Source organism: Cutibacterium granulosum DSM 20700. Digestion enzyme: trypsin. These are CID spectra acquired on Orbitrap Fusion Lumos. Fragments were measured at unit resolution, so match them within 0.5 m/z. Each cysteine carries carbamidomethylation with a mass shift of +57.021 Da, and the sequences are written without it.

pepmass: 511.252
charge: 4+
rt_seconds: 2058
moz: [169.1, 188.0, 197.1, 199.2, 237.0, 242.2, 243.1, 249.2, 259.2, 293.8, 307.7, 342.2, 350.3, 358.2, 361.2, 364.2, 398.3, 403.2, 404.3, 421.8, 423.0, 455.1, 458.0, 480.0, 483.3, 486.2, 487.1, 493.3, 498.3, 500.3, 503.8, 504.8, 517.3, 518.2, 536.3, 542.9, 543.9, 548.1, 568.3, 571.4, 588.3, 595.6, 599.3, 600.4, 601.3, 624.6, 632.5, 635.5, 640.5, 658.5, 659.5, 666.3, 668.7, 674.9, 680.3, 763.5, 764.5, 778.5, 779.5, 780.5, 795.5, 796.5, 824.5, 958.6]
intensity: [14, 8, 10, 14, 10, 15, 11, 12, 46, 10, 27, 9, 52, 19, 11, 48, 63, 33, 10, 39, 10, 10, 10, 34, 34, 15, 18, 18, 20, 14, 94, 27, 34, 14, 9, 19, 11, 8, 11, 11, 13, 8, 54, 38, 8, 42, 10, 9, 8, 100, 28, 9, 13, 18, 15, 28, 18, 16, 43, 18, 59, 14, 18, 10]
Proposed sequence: HGAHNPLDELYPVTHGER
Reliability: 0.99
Modifications: none
Elemental formula: C89H132N28O28
Theoretical neutral mass: 2040.9766 Da
Share of listed intensity explained: 51%
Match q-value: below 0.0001
Observed mass: 2040.979 Da
Residues whose order the peaks leave open: H1-H4, P12-V13, G16-R18
Fragment matches: y_3 (361.2), y_4 (498.3), y_5 (599.3), y_7 (795.5), y_7++ (398.3), y_8 (958.6), y_8++ (480.0), y_9++ (536.3), y_9+++ (358.2), y_11++ (658.5), y_13++ (763.5), b_4 (403.2), b_5 (517.3), b_5++ (259.2), b_6++ (307.7), b_7++ (364.2), b_8++ (421.8), b_9++ (486.2), b_10++ (542.9), b_11++ (624.6), b_4 M+1 (404.3), b_5 M+1 (518.2), y_7 M+1 (796.5)